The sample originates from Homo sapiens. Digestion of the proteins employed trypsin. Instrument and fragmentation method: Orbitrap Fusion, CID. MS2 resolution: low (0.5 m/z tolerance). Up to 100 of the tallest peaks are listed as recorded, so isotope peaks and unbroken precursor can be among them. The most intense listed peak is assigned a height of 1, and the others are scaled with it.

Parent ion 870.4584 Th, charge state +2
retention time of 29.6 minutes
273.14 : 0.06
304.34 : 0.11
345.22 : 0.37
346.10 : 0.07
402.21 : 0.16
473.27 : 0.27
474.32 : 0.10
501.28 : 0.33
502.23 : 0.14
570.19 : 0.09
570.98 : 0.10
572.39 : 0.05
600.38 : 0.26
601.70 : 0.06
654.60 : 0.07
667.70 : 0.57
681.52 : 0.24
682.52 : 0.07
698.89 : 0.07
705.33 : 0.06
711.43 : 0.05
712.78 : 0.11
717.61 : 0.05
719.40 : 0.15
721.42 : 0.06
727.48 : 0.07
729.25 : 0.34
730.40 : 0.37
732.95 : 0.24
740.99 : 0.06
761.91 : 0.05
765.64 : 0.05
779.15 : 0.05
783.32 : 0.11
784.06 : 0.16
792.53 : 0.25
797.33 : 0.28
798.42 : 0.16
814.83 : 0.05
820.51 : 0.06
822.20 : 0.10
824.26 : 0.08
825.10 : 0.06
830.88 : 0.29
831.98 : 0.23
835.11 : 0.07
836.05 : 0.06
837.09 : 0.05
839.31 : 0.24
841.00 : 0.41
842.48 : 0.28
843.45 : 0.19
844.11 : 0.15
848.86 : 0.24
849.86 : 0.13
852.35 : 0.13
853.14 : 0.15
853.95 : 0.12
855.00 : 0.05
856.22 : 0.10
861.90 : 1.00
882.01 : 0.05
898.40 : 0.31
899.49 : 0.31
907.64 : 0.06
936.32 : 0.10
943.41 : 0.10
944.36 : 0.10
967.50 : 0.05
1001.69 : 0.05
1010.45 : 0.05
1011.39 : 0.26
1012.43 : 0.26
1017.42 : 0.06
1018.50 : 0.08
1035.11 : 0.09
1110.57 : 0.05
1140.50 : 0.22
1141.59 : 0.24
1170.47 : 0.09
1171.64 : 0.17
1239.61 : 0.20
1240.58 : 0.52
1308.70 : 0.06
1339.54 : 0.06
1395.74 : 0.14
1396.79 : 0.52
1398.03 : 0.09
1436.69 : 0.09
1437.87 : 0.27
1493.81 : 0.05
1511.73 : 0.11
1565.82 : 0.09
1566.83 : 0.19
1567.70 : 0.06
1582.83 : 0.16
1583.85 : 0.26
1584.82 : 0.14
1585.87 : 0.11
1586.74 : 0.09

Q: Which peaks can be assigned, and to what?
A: 570.19 -> y4; 797.33 -> y6 +GK[Acetyl]; 898.40 -> y7 +T; 1011.39 -> y8 +I; 1140.50 -> y9 +E; 570.98 -> y9++; 1239.61 -> y10 +V; 1395.74 -> y12 +GV; 345.22 -> b1 +[TMT6plex]-D; 402.21 -> b2 +G; 501.28 -> b3 +V; 600.38 -> b4 +V; 729.25 -> b5 +E; 842.48 -> b6 +I; 943.41 -> b7 +T; 1436.69 -> b11; 1565.82 -> b12 +E; 711.43 -> b5-H2O; 473.27 -> a3; 572.39 -> a4; 861.90 -> parent-H2O++; 502.23 -> b3 iso1; 798.42 -> y6 iso1; 843.45 -> b6 iso1

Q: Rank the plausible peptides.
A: [TMT6plex]-DGVVEITGK[Acetyl]HEER - 0.99

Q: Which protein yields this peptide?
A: Heat shock protein beta-1 (HSPB1, P04792), residues 115 to 127.

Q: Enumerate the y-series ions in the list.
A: y4, y6, y7, y8, y9, y10 and y12.

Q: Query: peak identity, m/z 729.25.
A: m/z 729.25 is b5: the first 5 residues (DGVVE), charge 1+.

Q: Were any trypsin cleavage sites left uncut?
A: None.